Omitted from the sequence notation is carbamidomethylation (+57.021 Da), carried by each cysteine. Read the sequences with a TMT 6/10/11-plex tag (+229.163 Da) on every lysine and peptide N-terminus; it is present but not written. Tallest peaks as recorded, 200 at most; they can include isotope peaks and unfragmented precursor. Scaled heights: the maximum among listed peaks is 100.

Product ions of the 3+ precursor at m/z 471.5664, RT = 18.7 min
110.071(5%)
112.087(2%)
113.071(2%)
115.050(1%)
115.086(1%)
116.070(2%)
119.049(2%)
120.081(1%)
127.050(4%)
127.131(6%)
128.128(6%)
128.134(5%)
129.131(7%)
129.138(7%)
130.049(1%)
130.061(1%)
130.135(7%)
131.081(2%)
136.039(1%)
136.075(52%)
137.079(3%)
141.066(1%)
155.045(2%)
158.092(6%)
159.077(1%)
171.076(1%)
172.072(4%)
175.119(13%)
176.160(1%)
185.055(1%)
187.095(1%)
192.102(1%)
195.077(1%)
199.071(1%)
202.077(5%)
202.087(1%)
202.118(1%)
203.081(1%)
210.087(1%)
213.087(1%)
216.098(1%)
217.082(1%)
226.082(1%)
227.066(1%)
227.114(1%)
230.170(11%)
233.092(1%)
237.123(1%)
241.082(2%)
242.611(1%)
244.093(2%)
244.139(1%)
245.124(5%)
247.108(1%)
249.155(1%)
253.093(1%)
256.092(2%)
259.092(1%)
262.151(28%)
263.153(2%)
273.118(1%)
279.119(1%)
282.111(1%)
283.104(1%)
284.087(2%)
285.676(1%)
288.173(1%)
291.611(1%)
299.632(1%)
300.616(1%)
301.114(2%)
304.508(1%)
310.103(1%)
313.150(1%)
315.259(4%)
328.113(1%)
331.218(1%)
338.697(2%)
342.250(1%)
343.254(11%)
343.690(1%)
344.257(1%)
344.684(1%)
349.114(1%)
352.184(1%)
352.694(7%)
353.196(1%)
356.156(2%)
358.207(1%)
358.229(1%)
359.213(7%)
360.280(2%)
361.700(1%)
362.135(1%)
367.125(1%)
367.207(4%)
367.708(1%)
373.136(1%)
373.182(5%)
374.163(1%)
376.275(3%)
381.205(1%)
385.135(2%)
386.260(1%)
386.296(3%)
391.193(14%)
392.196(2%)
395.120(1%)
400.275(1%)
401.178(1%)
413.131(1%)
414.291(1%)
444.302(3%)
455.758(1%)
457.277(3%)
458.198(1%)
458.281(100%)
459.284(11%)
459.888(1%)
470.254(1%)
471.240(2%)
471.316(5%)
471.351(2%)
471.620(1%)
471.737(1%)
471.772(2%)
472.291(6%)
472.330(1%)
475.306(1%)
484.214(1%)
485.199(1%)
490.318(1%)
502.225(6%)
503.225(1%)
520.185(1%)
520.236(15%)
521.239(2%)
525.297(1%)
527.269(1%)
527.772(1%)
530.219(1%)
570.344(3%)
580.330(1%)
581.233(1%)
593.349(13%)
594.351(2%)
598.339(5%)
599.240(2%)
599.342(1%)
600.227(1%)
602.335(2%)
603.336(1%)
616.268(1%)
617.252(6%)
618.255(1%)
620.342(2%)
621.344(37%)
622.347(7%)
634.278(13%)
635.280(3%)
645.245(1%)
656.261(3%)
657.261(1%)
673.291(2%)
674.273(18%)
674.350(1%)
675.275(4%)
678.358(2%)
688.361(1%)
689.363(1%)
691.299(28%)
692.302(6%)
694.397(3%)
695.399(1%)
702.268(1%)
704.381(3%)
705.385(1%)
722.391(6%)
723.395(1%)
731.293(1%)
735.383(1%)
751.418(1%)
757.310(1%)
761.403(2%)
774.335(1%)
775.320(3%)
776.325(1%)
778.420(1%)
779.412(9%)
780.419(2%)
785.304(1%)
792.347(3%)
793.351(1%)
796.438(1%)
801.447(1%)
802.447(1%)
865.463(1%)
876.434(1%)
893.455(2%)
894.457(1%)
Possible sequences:
- LDYTGNEESR (99%)
Precursor mass error: -0.6 ppm
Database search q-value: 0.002
Neutral mass: 1411.677 Da
Order not shown by the fragments: none
Interpreted peaks:
mz,ion
112.087,Imm-R-NH3
127.131,reporter ion
128.128,reporter ion
128.134,reporter ion
129.131,reporter ion
129.138,reporter ion
130.135,reporter ion
131.081,internal TG-CO
136.075,Imm-Y
137.079,Imm-Y M+1
141.066,internal TG-H2O
158.092,y1-NH3
159.077,internal TG
172.072,internal GN
175.119,y1
187.095,y3-H2O++
199.071,internal ES-H2O
216.098,internal NE-CO
217.082,internal ES
226.082,internal NE-H2O
230.170,cleaved tag
241.082,internal EE-H2O
244.093,internal NE
244.139,y2-H2O
245.124,y2-NH3
259.092,internal EE
262.151,y2
263.153,y2 M+1
273.118,internal TGN
283.104,internal GNE-H2O
301.114,internal GNE
315.259,a1
343.254,b1
344.257,b1 M+1
373.136,internal NEE
373.182,y3-H2O
374.163,y3-NH3
391.193,y3
392.196,y3 M+1
458.281,b2
459.284,b2 M+1
502.225,y4-H2O
503.225,y4-H2O M+1
520.236,y4
521.239,y4 M+1
593.349,a3
594.351,a3 M+1
616.268,y5-H2O
617.252,y5-NH3
618.255,y5-NH3 M+1
621.344,b3
622.347,b3 M+1
634.278,y5
635.280,y5 M+1
673.291,y6-H2O
674.273,y6-NH3
675.275,y6-NH3 M+1
691.299,y6
692.302,y6 M+1
694.397,a4
695.399,a4 M+1
704.381,b4-H2O
705.385,b4-H2O M+1
722.391,b4
723.395,b4 M+1
751.418,a5
761.403,b5-H2O
774.335,y7-H2O
775.320,y7-NH3
776.325,y7-NH3 M+1
779.412,b5
780.419,b5 M+1
792.347,y7
793.351,y7 M+1
865.463,a6
876.434,b6-NH3
893.455,b6
894.457,b6 M+1

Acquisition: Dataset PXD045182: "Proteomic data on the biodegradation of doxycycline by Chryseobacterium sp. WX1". Source species: Chryseobacterium sp. P567. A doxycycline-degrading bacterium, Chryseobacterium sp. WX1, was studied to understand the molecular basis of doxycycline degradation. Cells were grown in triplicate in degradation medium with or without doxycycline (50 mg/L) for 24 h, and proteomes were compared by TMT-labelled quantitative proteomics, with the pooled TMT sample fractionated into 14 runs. Sample details: strain: WX1; material: cells; time: 24 h; medium: doxycycline degradation medium. Digested with trypsin. Peptides were fragmented with HCD and the spectra were recorded on Orbitrap Exploris 480.